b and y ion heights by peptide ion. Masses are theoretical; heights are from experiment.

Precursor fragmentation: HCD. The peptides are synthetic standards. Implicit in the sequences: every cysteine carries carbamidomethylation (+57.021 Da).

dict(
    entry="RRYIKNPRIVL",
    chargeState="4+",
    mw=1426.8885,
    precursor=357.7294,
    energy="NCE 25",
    mz_values=[132.102, 231.170, 277.836, 299.208, 359.230, 362.221, 399.916, 416.251, 424.603, 432.939, 500.355, 542.828, 597.408],
    intensity_values=[19, 2, 3, 2, 6, 42, 34, 5, 3, 100, 1, 2, 6],
    label=["y1", "y2", "b6 3+", "y5 2+", "b5 2+", "b8 3+", "b9 3+", "b6 2+", "y10 3+", "b10 3+", "y4", "b8 2+", "y5"]
)

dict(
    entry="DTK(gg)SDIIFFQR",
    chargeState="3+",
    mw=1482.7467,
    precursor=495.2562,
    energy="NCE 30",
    mz_values=[175.119, 217.082, 225.627, 299.161, 303.178, 450.246, 459.220, 513.274, 546.252, 597.314, 661.279, 710.398, 774.363, 887.447],
    intensity_values=[7, 3, 2, 7, 9, 38, 6, 1, 2, 100, 12, 21, 31, 6],
    label=["y1", "b2", "y3 2+", "y4 2+", "y2", "y3", "b3", "y8 2+", "b4", "y4", "b5", "y5", "b6", "b7"]
)

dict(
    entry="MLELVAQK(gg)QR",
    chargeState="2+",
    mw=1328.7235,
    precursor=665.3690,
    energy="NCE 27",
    mz_values=[175.119, 245.132, 374.174, 478.785, 487.258, 545.315, 586.327, 673.374, 744.411, 843.480, 956.564, 1085.606],
    intensity_values=[33, 29, 60, 16, 22, 20, 19, 29, 100, 65, 31, 37],
    label=["y1", "b2", "b3", "y7 2+", "b4", "y3", "b5", "y4", "y5", "y6", "y7", "y8"]
)

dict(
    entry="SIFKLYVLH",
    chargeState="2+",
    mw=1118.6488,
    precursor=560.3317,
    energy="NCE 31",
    mz_values=[156.077, 201.123, 269.161, 348.192, 368.229, 386.739, 460.274, 531.293, 589.371, 644.377, 752.434, 772.472, 851.503, 919.540, 964.587],
    intensity_values=[100, 16, 15, 5, 6, 4, 21, 7, 6, 18, 4, 10, 7, 18, 8],
    label=["y1", "b2", "y2", "b3", "y3", "y6 2+", "y7 2+", "y4", "b5", "y5", "b6", "y6", "b7", "y7", "b8"]
)